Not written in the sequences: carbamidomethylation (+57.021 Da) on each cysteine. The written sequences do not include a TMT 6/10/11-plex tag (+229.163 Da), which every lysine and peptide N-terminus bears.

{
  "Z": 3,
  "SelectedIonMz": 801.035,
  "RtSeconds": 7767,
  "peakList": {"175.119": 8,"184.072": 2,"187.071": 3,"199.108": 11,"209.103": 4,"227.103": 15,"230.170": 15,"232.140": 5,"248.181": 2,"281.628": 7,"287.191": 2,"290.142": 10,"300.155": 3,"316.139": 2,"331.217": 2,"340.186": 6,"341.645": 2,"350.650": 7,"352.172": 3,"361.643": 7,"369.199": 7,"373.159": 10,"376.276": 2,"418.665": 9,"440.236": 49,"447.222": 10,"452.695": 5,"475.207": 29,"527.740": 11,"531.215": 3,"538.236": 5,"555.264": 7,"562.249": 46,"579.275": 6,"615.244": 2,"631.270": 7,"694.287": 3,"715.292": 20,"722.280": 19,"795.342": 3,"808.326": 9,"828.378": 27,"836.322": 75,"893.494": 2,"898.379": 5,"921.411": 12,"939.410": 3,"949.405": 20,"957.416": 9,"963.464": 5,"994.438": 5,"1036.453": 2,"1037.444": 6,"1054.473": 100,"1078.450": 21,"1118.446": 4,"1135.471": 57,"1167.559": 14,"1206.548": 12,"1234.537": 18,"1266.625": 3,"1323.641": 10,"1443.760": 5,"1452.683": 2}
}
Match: GCDCNLEGVLPEICDAHGR, high
Formula: C94[13C]4H158N29[15N]O34S3; Theoretical neutral mass: 2400.0823 Da; Intensity explained: 83%; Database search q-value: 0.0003; Protein match: Laminin subunit alpha-3 (LAMA3, Q16787); Residues whose order the peaks leave open: none
Ion assignments: 175.12: y1; 232.14: y2; 369.20: y3; 440.24: y4; 555.26: y5; 715.29: y6; 828.38: y7; 957.42: y8; 1054.47: y9; 527.74: y9(2+); 1167.56: y10; 1266.63: y11; 1323.64: y12; 1452.68: y13; 287.19: b1; 447.22: b2; 562.25: b3; 722.28: b4; 836.32: b5; 949.41: b6; 1078.45: b7; 1135.47: b8; 1234.54: b9; 352.17: y3-17; 538.24: y5-17; 939.41: y8-18; 1036.45: y9-18; 1037.44: y9-17; 1118.45: b8-17; 694.29: a4; 808.33: a5; 921.41: a6; 1206.55: a9; 187.07: int EG; 199.11: int PE-28; 209.10: int AH; 227.10: int PE; 300.16: int LEG; 340.19: int LPE; 615.24: int PEICD; 230.17: tag ion

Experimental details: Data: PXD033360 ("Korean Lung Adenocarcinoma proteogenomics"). Taxonomy: Homo sapiens. Sample details: material: lung tissue; clinical group: never-smoker lung adenocarcinoma without EGFR or ALK alteration; extract: tryptic peptides, high-pH reversed-phase fraction, global proteome; fraction: 12. The digestion used trypsin. Precursors were fragmented using HCD; instrument: Q Exactive.